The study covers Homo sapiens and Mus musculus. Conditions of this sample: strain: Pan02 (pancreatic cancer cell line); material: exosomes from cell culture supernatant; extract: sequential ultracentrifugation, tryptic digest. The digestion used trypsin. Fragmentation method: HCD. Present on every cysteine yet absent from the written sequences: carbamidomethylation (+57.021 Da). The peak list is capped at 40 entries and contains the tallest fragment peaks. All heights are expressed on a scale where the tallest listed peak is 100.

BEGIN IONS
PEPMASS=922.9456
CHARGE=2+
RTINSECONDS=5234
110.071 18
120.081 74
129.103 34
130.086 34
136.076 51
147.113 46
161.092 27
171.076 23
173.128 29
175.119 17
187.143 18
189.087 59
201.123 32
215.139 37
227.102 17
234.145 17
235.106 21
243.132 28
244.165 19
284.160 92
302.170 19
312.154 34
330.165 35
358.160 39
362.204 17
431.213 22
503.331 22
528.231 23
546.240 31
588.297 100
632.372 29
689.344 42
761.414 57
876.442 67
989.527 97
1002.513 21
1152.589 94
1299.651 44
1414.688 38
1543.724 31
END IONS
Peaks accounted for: 147.113 (y(1)), 503.331 (y(4)), 632.372 (y(5)), 761.414 (y(6)), 876.442 (y(7)), 989.527 (y(8)), 1152.589 (y(9)), 1299.651 (y(10)), 1414.688 (y(11)), 1543.724 (y(12)), 189.087 (b(2)), 302.170 (b(3)), 431.213 (b(4)), 546.240 (b(5)), 129.103 (y(1)-H2O), 130.086 (y(1)-NH3), 171.076 (b(2)-H2O), 284.160 (b(3)-H2O), 528.231 (b(5)-H2O), 161.092 (a(2)), 173.128 (internal SL-CO), 201.123 (internal SL), 215.139 (internal LE-CO), 243.132 (internal LE), 312.154 (internal SLE-H2O), 330.165 (internal SLE), 358.160 (internal LED), 120.081 (imm F), 136.076 (imm Y)
Best hit: TSLEDFYLDEERTVK
Confidence: confident
Modifications: none; Monoisotopic mass: 1843.8840 Da; Precursor error: -4.0 ppm; Bonds covered: 11 of 14; Organism: Bos taurus; Measured neutral mass: 1843.877 Da